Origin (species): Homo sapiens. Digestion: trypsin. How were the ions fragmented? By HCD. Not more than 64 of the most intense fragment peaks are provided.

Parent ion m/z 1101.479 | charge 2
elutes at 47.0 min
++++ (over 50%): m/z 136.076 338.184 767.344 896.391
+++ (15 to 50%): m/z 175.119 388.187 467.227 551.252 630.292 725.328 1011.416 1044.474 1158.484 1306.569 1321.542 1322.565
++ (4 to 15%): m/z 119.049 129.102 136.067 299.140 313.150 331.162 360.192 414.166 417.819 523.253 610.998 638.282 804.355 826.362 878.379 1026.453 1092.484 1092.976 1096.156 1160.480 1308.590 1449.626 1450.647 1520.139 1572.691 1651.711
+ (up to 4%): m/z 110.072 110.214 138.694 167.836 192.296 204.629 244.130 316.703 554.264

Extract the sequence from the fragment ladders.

Converting the precursor at m/z 1101.479 (2+) to neutral mass gives 2200.943 Da.

The y ions, taken from the C-terminus, build up from water plus a proton (19.018):
y1 175.119: +156.101 = R
y2 338.184: +163.065 = Y
y3 467.227: +129.043 = E
y4 630.292: +163.065 = Y
y5 767.344: +137.052 = H
y6 896.391: +129.047 = E
y7 1011.416: +115.025 = D
y8 1158.484: +147.068 = F
y9 1321.542: +163.058 = Y
y10 1449.626: +128.084 = K
Interval from the last y ion to the full peptide (MH+): 752.32 = an unassigned stretch

b ions, from the N-terminus, starting at a proton (1.007):
b? 388.187: +387.180 = an unassigned stretch
b? 551.252: +163.065 = Y
b? 638.282: +87.030 = S
b? 1044.474: +406.192 = an unassigned stretch
b? 1306.569: +262.095 = a gap consistent with D + F, or M + M

From b 638.282, y 1449.626 and the neutral mass: 115.05 = D

What the steps support is {387.180}YSDKYFDEHYEYR; they leave the rest open.

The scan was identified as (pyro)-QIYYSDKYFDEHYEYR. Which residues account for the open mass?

- (pyro)-QIY: calculated 387.179, observed 387.180
Peptide mass: 2200.938 Da (calculated).

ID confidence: 99%
Annotation:
y2	338.184
y6	896.391
Y immonium	136.076
y5	767.344
y8	1158.484
y9	1321.542
y4	630.292
b10	1306.569
y7	1011.416
y1	175.119
b4	551.252
y3	467.227
b3	388.187
b8	1044.474
y10 2+	725.328
prec-NH3 2+	1092.976
b8-H2O	1026.453
prec-H2O 2+	1092.484
b5	638.282
internal SDK	331.162
y12	1651.711
y10	1449.626
a4	523.253
b12	1572.691
internal SDK-H2O	313.150
y12 2+	826.362
a3	360.192
y6-H2O	878.379
internal YYS	414.166
internal DKYF	554.264
H immonium	110.072
internal DK	244.130